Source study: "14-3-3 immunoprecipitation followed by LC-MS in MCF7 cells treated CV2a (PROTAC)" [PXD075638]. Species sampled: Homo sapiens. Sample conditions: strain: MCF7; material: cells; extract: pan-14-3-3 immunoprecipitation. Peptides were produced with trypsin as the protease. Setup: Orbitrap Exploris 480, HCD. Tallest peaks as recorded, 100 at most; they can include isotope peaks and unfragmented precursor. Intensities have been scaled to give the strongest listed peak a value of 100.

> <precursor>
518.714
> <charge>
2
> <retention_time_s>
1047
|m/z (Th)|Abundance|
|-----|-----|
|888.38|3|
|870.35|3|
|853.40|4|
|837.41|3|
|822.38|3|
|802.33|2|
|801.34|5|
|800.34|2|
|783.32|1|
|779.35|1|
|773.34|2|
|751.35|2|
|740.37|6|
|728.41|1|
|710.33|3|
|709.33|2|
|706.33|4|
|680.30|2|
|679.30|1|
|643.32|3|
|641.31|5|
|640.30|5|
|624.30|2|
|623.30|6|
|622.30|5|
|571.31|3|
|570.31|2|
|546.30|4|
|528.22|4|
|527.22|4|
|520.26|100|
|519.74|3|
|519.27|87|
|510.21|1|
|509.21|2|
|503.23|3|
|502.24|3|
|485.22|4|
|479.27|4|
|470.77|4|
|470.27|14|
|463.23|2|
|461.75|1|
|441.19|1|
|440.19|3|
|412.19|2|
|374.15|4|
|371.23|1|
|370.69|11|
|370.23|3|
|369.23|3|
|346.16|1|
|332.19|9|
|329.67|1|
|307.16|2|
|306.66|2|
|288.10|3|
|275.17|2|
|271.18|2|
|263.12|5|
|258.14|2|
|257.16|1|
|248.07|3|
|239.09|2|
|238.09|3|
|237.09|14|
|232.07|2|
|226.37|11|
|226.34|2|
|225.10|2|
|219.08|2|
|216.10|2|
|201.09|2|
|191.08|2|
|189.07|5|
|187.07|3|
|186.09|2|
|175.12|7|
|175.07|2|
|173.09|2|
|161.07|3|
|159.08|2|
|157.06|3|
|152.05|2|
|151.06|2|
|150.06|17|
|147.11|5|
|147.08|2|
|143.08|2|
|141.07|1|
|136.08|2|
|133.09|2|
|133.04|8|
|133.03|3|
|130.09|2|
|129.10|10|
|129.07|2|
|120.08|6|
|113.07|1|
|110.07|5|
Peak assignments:
  150.06 y1
  237.09 y2
  175.07 b2
  440.19 b4
  527.22 b5
  640.30 b6
  800.34 b7
  219.08 y2-H2O
  157.06 b2-H2O
  509.21 b5-H2O
  622.30 b6-H2O
  147.08 a2
  412.19 a4
  110.07 immonium H
  133.04 immonium C(cam)
  151.06 y1 13C
  238.09 y2 13C
  441.19 b4 13C
Peptide candidates: {"SSQHSLC[Carbamidomethyl]SM": 0.99}
Chemical formula: C39H65N13O16S2
Observed mass: 1035.413 Da
Order not fixed by the main ion series: Q3-H4